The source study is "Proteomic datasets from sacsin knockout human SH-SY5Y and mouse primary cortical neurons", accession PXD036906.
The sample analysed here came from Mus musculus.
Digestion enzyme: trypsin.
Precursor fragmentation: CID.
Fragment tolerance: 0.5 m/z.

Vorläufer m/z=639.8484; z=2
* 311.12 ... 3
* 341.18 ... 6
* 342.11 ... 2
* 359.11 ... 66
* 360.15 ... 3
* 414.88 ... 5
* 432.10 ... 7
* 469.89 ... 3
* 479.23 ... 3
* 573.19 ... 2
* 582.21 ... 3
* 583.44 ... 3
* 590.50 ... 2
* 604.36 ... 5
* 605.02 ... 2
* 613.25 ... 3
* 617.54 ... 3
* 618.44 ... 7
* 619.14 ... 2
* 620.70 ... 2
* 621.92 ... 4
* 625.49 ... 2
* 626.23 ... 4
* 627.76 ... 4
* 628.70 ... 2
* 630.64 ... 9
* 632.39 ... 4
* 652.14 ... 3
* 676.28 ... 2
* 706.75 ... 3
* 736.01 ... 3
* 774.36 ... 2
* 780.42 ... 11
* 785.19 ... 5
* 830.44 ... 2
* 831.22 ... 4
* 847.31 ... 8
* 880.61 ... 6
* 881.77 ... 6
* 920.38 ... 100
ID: [+229.1629]-SDFLLDPSR
Certainty: more likely than not, 70%
Next best: none found
Neutral mass: 1277.682 Da
Peak assignments:
* 311.12 ... 3 (n/a)
* 341.18 ... 6 (y3-H2O)
* 342.11 ... 2 (n/a)
* 359.11 ... 66 (y3)
* 360.15 ... 3 (y3 isotope)
* 414.88 ... 5 (n/a)
* 432.10 ... 7 (b2)
* 469.89 ... 3 (n/a)
* 479.23 ... 3 (n/a)
* 573.19 ... 2 (n/a)
* 582.21 ... 3 (n/a)
* 583.44 ... 3 (n/a)
* 590.50 ... 2 (n/a)
* 604.36 ... 5 (n/a)
* 605.02 ... 2 (n/a)
* 613.25 ... 3 (n/a)
* 617.54 ... 3 (n/a)
* 618.44 ... 7 (n/a)
* 619.14 ... 2 (n/a)
* 620.70 ... 2 (n/a)
* 621.92 ... 4 (n/a)
* 625.49 ... 2 (n/a)
* 626.23 ... 4 (n/a)
* 627.76 ... 4 (n/a)
* 628.70 ... 2 (n/a)
* 630.64 ... 9 (parent-H2O++)
* 632.39 ... 4 (n/a)
* 652.14 ... 3 (n/a)
* 676.28 ... 2 (n/a)
* 706.75 ... 3 (n/a)
* 736.01 ... 3 (n/a)
* 774.36 ... 2 (n/a)
* 780.42 ... 11 (n/a)
* 785.19 ... 5 (n/a)
* 830.44 ... 2 (n/a)
* 831.22 ... 4 (n/a)
* 847.31 ... 8 (y7)
* 880.61 ... 6 (n/a)
* 881.77 ... 6 (n/a)
* 920.38 ... 100 (b6)